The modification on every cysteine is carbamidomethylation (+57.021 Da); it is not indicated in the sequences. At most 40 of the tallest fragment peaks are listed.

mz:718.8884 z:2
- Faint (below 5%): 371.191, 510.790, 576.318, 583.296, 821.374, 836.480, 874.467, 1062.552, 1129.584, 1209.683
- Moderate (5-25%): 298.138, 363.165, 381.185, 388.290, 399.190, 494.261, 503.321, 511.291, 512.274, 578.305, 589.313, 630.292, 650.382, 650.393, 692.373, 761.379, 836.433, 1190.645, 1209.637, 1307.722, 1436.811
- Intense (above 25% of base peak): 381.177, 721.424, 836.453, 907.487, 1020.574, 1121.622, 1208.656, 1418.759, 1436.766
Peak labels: 388.29 (y3 +KIK); 503.32 (y4 +D); 650.38 (y5 +F); 721.42 (y6 +A); 836.45 (y7 +D); 907.49 (y8 +A); 1020.57 (y9 +L); 510.79 (y9++); 1121.62 (y10 +T); 1208.66 (y11 +S); 1307.72 (y12 +V); 1190.65 (y11-H2O); 298.14 (b3-H2O); 399.19 (b4-H2O); 512.27 (b5-H2O); 1436.77 (precursor); 371.19 (internal-LADA)
ID: EVSTLADAFDKIK
Confidence in the match: secure
Modified residues: none
Molecular formula: C64H105N15O22
Precursor mass error: +4.4 ppm
Matched intensity: 73%
Bond coverage: 10 of 12
Residues the ladder does not order: K11-K13

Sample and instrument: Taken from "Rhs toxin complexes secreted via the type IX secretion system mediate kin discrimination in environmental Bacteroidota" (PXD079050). The sample is from Chryseobacterium nematophagum. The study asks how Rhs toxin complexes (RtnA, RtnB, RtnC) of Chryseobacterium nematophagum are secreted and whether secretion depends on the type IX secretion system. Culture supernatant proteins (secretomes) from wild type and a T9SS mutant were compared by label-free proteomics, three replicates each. Cleavage enzyme: trypsin. MS instrument: timsTOF HT.